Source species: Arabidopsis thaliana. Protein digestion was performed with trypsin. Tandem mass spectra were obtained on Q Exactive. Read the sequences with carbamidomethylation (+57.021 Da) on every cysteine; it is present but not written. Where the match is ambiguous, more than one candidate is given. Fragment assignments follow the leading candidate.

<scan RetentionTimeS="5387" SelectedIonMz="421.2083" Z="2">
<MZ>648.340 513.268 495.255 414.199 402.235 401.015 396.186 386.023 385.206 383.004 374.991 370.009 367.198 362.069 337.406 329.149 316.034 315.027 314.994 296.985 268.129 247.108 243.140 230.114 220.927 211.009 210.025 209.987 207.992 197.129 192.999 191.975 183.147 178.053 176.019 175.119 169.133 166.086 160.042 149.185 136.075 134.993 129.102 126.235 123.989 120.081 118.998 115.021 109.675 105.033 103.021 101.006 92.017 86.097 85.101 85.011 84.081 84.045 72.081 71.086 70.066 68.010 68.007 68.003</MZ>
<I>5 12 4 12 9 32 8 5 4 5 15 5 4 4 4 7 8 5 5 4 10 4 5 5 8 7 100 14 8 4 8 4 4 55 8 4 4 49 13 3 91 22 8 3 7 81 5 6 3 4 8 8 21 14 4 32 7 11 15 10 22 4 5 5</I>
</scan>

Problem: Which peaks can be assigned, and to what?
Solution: 136.08 imm. Y; 120.08 imm. F; 166.09 y1; 70.07 imm. P; 72.08 imm. V; 513.27 b5; 414.20 int(PSTQ); 84.05 imm. Q-NH3; 329.15 y2; 495.26 b5-H2O; 169.13 a2; 385.21 b4; 367.20 b4-H2O; 197.13 b2

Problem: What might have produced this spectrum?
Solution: VPSTQYF [90%]

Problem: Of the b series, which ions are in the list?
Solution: b2, b4 and b5.

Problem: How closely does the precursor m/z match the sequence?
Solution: The m/z should be 421.2082 in theory, so the error is +0.3 ppm.

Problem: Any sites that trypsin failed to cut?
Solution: The peptide contains none.